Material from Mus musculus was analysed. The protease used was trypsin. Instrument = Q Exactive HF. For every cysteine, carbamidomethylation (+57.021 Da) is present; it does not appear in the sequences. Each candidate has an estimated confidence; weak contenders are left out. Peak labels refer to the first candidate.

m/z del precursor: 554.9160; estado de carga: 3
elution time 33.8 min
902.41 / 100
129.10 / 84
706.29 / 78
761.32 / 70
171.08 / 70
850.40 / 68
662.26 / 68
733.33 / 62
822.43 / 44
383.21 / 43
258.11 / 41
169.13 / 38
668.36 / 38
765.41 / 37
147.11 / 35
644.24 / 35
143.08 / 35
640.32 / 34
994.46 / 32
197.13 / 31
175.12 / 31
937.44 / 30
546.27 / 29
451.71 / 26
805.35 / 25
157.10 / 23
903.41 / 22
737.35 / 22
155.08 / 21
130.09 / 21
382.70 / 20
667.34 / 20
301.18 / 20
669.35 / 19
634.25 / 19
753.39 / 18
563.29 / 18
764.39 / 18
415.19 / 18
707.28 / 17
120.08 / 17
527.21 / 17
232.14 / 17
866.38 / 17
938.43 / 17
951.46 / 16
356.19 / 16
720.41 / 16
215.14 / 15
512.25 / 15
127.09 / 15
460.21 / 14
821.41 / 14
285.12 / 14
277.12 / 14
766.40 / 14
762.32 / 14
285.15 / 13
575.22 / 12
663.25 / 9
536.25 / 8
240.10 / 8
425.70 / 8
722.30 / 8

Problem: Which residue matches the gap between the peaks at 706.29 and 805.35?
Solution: Peak-to-peak difference 99.06; matches valine (V), residue mass 99.07.

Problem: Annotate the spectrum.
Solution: 175.12 = y(1)+ +R | 232.14 = y(2)+ +G | 546.27 = y(5)+ +GQE | 706.29 = y(6)+ +C | 805.35 = y(7)+ +V | 902.41 = y(8)+ +P | 451.71 = y(8)++ | 415.19 = b(3)+ +REE | 575.22 = b(4)+ +C | 662.26 = b(5)+ +S | 761.32 = b(6)+ +V | 644.24 = b(5)-H2O+ | 733.33 = a(6)+

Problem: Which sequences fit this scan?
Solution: REECSVPVCGQEGR 0.99

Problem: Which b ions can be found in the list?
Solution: b3, b4, b5 and b6.

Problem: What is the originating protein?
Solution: Prothrombin (F2, P19221), residues 179 to 192.

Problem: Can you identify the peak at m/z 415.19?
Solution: Peak m/z 415.19 -> b(3)+: the first 3 residues (REE), charge 1+.

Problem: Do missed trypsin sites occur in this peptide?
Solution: Missed cleavage count: 1; located after R1.